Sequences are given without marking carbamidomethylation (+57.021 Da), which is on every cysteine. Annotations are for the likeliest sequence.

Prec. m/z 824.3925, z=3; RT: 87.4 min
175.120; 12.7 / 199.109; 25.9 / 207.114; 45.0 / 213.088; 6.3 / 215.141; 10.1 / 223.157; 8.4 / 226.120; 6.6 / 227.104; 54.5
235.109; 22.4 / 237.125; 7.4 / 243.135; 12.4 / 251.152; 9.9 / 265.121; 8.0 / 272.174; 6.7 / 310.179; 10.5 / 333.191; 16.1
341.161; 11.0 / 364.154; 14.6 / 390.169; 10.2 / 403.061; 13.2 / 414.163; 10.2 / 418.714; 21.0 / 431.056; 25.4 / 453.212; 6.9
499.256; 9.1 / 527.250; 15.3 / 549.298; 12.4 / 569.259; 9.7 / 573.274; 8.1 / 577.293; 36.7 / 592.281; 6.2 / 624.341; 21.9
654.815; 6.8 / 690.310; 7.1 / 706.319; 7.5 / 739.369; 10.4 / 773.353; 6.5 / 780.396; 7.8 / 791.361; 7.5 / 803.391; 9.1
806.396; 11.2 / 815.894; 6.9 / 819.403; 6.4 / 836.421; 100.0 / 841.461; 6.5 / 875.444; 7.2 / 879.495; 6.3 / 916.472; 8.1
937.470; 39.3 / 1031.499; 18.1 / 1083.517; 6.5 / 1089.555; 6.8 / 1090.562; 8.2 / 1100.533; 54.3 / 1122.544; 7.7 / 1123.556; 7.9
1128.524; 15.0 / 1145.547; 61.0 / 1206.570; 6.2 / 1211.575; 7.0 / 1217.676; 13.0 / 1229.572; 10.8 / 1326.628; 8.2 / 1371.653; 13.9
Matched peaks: int. TP at 199.109 | int. PD at 213.088 | int. EI-CO at 215.141 | int. PE at 227.104 | int. YT-CO at 237.125 | int. EI at 243.135 | int. YT at 265.121 | y2 at 310.179 | b3 at 341.161 | int. PEY at 390.169 | int. PDSN at 414.163 | y7^2+ at 418.714 | int. PDSNL at 527.250 | a5 at 549.298 | int. PEIDN at 569.259 | b10^2+ at 573.274 | b5 at 577.293 | y5 at 624.341 | y11-H2O^2+ at 654.815 | int. PDSNLY at 690.310 | y6 at 739.369 | b7 at 803.391 | y7-NH3 at 819.403 | y7 at 836.421 | b8 at 916.472 | y8 at 937.470 | b9 at 1031.499 | y9-NH3 at 1083.517 | y9 at 1100.533 | b10-NH3 at 1128.524 | b10 at 1145.547 | y10-H2O at 1211.575 | y10 at 1229.572 | y11 at 1326.628 | b12 at 1371.653
Suggested sequence: GPWVHPEIDNPEYTPDSNLYK (prob. 0.99)
Matched intensity: 68%
Backbone bonds with an ion: 13 of 20
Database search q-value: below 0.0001
Protein: Calreticulin (crt, Q7Z1E6)
Residues: 287-307
Organism: Bombyx mori
Observed mass: 2470.156 Da
Order not fixed by the main ion series: G1-W3, V4-H5, P6-E7, S17-L19, Y20-K21

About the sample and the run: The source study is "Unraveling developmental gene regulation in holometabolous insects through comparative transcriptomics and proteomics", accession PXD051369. Sample: Bombyx mori. Sample conditions: material: whole animal; time: egg, freshly laid (white); stage: egg. enzyme=trypsin. Tandem mass spectra were obtained on Orbitrap Exploris 480 by means of HCD fragmentation.